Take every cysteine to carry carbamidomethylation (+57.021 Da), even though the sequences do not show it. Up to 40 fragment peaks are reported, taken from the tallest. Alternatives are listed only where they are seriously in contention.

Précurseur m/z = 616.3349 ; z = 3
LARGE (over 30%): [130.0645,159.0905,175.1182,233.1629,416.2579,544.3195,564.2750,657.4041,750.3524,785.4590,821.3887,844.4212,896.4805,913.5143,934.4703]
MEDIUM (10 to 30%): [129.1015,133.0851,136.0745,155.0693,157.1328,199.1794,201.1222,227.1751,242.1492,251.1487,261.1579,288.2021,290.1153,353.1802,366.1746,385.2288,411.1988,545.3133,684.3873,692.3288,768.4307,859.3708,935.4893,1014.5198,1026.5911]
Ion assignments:
y1: 175.1182
y2: 288.2021
y3: 416.2579
y4: 544.3195
y5: 657.4041
y6: 785.4590
y7: 913.5143
y8: 1026.5911
b2: 251.1487
b3: 366.1746
b5: 564.2750
b6: 750.3524
b7: 821.3887
b7 2+: 411.1988
b8: 934.4703
y6-NH3: 768.4307
y7-NH3: 896.4805
internal LQ: 242.1492
immonium W: 159.0905
Putative peptide: HLDPTWALQQLQQLR
Reliability: secure
Runners-up: none close
PTMs: none | Chemical formula: C83H131N25O23 | Calculated mass: 1845.9850 Da | Mass error: -1.1 ppm | Matched intensity: 64% | Cleavages seen: 12 of 14 | Source protein: Epididymis-specific alpha-mannosidase (MAN2B2, Q9Y2E5) | Protein positions: 397-411 | Protein's organism: Homo sapiens | Precursor neutral mass: 1845.983 Da | Order taken from the database: H1-L2, P4-T5

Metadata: Sampled organism(s): Homo sapiens. Recorded for this sample: strain: HCA2-hTert; material: primary fibroblasts; genotype: ATG5 knockout; treatment: heavy SILAC labeling (13C6 Arg, 13C6 Lys); time: 4 days of labeling; medium: SILAC MEM with 15% dialyzed FBS; setting: confluent quiescent culture; fraction: 8. The data were collected using HCD fragmentation.